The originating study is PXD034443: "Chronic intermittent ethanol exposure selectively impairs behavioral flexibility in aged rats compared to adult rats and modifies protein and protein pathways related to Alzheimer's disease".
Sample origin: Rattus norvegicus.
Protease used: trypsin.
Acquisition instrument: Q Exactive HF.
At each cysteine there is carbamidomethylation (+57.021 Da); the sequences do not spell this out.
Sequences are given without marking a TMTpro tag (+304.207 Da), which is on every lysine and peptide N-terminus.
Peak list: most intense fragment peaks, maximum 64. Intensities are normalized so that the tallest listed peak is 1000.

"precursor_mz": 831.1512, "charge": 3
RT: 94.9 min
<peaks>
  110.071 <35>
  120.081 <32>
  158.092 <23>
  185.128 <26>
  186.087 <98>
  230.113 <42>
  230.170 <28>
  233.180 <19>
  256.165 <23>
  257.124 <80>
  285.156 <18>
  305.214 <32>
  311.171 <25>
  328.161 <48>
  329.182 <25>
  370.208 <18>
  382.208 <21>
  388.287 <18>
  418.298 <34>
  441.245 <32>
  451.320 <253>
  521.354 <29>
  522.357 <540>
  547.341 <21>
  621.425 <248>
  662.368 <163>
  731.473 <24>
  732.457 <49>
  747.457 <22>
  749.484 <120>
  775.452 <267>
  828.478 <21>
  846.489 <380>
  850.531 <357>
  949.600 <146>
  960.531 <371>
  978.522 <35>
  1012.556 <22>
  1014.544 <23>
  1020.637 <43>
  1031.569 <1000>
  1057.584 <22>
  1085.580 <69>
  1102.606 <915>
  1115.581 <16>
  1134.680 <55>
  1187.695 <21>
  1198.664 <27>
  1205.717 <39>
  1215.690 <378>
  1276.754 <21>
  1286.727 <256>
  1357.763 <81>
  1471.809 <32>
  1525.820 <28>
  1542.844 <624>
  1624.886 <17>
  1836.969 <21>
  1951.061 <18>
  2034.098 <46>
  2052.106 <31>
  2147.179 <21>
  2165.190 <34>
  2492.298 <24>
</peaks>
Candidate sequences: {"LEDIANAALAANAVTQVAK": "99%"}
Modifications: only the fixed ones
Intensity explained: 93%
Backbone bonds with an ion: 18 of 18
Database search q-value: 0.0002
Protein: Sec1 family domain-containing protein 1 (Scfd1, Q62991)
Protein positions: 122-140
Organism: Rattus norvegicus
Observed mass: 2490.432 Da
Order taken from the database: none
Peak identities:
mz,ion
451.320,y1
522.357,y2
621.425,y3
749.484,y4
850.531,y5
949.600,y6
1020.637,y7
1134.680,y8
1205.717,y9
1276.754,y10
418.298,b1
547.341,b2
662.368,b3
775.452,b4
846.489,b5
960.531,b6
1031.569,b7
1102.606,b8
1215.690,b9
1286.727,b10
1357.763,b11
1471.809,b12
1542.844,b13
731.473,y4-H2O
732.457,y4-NH3
1187.695,y9-H2O
828.478,b5-H2O
1014.544,b7-NH3
1085.580,b8-NH3
1198.664,b9-NH3
1525.820,b13-NH3
1624.886,b14-NH3
747.457,a4
158.092,internal AN-CO
185.128,internal IA
186.087,internal AN
230.113,internal TQ
256.165,internal AAL
257.124,internal ANA
285.156,internal NAV
311.171,internal VTQ-H2O
328.161,internal ANAA
329.182,internal VTQ
370.208,internal IANA
305.214,whole tag